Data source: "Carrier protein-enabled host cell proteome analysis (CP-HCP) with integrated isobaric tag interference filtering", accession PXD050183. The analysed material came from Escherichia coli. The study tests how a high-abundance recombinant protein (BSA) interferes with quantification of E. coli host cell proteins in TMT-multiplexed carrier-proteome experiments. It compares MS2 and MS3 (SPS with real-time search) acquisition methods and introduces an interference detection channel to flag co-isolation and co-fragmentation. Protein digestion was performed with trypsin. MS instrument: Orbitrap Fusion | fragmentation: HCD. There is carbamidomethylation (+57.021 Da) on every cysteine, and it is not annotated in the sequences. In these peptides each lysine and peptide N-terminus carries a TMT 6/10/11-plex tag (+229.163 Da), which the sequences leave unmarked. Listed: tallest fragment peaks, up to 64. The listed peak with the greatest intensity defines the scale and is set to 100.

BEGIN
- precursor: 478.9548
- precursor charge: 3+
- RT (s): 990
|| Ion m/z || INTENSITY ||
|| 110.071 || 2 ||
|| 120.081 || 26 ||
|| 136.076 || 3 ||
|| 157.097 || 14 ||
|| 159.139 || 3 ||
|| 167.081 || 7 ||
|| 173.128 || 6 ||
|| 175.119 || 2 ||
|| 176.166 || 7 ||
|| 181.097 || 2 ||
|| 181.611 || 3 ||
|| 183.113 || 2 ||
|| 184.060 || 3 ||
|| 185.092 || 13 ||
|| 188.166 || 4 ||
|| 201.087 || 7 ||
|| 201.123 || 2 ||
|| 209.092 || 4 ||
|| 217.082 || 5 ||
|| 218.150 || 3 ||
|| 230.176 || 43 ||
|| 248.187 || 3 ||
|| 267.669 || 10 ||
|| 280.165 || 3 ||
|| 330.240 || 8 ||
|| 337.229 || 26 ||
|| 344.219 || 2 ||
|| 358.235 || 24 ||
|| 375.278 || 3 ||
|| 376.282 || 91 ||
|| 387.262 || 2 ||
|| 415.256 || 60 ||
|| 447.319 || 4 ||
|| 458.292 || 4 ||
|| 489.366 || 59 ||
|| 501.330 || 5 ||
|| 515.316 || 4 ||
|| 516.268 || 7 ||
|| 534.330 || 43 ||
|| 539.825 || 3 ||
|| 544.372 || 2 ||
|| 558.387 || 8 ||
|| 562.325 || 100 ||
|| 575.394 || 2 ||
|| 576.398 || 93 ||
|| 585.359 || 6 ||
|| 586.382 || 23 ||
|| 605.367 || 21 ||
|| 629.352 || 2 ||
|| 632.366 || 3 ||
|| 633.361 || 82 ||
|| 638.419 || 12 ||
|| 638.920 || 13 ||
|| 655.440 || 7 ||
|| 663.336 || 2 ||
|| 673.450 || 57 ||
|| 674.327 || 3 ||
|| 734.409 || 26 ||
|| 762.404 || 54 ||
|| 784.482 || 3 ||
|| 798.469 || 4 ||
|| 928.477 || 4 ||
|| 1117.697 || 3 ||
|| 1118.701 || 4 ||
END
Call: QGFAEPSLK (firm, 99%)
Modified residues: only the fixed ones | Elemental formula: C60[13C]8H109N13[15N]2O18 | Monoisotopic mass: 1433.8284 Da | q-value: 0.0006 | Protein: Glutamine--tRNA ligase (glnS, Q8X9H8) | Residues: 501-509 | Organism: Escherichia coli | Measured neutral mass: 1433.843 Da
Marked peaks:
120.081 → F immonium
330.240 → a1
337.229 → y4(2+)
358.235 → b1
376.282 → y1
387.262 → a2
415.256 → b2
489.366 → y2
534.330 → a3
558.387 → y3-H2O
562.325 → b3
576.398 → y3
605.367 → a4
633.361 → b4
655.440 → y4-H2O
673.450 → y4
734.409 → a5
762.404 → b5
784.482 → y5-H2O
928.477 → b7-H2O